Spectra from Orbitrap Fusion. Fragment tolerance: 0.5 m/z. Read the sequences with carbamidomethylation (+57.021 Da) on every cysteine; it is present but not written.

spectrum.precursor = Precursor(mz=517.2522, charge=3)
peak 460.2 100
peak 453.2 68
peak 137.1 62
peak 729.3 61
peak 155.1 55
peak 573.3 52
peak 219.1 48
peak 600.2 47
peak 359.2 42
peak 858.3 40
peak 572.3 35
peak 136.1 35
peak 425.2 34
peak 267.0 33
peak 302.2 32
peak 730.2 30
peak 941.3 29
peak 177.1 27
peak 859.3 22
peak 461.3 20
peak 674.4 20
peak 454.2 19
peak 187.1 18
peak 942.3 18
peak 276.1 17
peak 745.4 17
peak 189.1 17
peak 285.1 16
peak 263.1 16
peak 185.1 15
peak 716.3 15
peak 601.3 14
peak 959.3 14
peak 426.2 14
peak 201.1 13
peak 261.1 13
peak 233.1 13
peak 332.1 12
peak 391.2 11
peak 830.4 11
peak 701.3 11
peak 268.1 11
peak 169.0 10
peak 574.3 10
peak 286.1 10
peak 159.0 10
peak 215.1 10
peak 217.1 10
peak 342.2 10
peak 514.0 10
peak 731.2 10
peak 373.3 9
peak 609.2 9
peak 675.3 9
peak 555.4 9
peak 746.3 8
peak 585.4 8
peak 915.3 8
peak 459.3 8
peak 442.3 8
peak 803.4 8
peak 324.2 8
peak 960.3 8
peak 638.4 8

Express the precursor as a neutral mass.
Evaluating 3 × (m/z − 1.00728) gives 1548.735 Da.

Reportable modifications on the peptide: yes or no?
Yes, specifically a heavy SILAC label on K13.

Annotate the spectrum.
137.1 y_1-H2O+
155.1 y_1+
159.0 a_2+
169.0 b_2-H2O+
187.1 b_2+
302.2 y_2+
342.2 y_3-NH3+
359.2 y_3+
460.2 y_4+
461.3 y_4+ iso1
573.3 y_5+
574.3 y_5+ iso1
674.4 y_6+
675.3 y_6+ iso1
729.3 b_6-H2O+
730.2 b_6-H2O+ iso1
803.4 y_7+
858.3 b_7-H2O+
859.3 b_7-H2O+ iso1

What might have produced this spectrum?
EGFHFEETLTGFK(+8)
Est. probability: 99%